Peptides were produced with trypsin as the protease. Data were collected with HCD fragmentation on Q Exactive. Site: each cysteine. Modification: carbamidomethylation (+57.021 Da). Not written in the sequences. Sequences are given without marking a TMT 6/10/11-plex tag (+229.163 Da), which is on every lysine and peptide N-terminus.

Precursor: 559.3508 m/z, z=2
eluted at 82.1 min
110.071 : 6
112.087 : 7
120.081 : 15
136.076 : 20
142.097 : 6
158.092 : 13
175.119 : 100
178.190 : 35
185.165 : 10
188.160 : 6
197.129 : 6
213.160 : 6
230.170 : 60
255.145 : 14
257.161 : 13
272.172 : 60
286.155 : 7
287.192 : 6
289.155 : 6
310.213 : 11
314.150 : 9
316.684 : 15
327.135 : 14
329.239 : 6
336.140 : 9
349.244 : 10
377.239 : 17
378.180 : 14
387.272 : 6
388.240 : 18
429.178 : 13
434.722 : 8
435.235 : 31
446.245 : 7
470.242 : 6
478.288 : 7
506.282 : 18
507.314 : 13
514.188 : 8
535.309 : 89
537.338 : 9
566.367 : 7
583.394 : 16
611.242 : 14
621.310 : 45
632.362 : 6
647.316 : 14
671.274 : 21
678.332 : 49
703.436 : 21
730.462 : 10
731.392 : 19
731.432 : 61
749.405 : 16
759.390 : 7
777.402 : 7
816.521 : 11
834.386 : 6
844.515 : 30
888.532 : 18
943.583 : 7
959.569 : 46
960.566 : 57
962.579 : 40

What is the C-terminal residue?
It is arginine (R).

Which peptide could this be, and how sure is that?
1. GTFPVLVR [99%]

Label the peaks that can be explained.
112.087 = Imm-R-NH3, 120.081 = Imm-F, 158.092 = y1-NH3, 175.119 = y1, 230.170 = intact tag, 257.161 = y2-NH3, 287.192 = b1, 310.213 = int(PVL), 387.272 = y3, 388.240 = b2, 507.314 = a3, 535.309 = b3, 566.367 = y5-NH3, 583.394 = y5, 632.362 = b4, 703.436 = a5, 730.462 = y6, 731.432 = b5, 816.521 = a6, 844.515 = b6, 943.583 = b7